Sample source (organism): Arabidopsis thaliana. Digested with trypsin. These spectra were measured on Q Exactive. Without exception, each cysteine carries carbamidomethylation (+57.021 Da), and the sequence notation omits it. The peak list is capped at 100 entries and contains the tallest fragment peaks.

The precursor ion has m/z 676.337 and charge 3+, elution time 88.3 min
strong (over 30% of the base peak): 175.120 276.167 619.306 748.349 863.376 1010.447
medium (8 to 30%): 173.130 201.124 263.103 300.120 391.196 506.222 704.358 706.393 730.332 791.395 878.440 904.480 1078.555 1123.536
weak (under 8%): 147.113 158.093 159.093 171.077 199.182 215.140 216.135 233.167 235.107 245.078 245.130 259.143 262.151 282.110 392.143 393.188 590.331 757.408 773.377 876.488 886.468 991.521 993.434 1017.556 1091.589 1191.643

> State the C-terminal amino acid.
That is arginine (R).

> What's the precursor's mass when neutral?
The value is 2025.989 Da, the product of (m/z − 1.00728) and 3.

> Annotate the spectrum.
y2 276.167; y8 1010.447; y7 863.376; y6 748.349; y5 619.306; y1 175.120; b8 904.480; y4 506.222; b7 791.395; y3 391.196; int. FD 263.103; y6-H2O 730.332; a2 173.130; b2 201.124; y9 1123.536; int. FD-CO 235.107; a8 876.488; int. SK 216.135; int. DE 245.078; b8-H2O 886.468; b9 1017.556; y1-NH3 158.093; y2-NH3 259.143; int. FDE 392.143

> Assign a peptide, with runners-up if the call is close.
ISKEEFGLIFDELDDTR (prob. 99%)

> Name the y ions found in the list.
y1, y2, y3, y4, y5, y6, y7, y8 and y9.

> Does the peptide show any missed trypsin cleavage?
1, on the C-terminal side of K3.

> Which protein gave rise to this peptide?
Two pore calcium channel protein 1 (TPC1, Q94KI8), residues 363 to 379 (shared; other genes: 3).